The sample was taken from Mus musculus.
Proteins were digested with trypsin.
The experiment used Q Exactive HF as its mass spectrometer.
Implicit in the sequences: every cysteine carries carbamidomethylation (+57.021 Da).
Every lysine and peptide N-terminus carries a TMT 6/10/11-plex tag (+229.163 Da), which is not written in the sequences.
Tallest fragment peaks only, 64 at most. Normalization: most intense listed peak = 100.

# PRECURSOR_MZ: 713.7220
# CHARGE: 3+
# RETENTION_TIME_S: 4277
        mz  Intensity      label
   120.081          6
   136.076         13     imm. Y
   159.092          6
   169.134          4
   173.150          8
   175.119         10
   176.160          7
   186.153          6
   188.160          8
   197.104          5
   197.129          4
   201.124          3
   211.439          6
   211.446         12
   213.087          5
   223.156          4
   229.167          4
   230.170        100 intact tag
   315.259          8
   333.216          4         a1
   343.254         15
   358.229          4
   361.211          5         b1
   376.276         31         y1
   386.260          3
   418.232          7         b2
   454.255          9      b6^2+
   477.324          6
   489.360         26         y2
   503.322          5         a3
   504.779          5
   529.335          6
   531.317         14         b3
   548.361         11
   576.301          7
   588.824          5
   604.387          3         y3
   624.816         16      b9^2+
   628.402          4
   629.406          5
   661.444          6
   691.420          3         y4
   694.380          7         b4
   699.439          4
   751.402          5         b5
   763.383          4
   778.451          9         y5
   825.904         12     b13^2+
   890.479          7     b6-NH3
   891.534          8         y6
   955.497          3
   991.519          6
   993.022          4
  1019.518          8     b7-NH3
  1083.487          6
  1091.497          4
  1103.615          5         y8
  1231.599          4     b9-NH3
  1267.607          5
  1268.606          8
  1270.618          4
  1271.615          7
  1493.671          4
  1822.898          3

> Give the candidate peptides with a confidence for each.
MGLYGREPDLSSDIK (firm, 99%)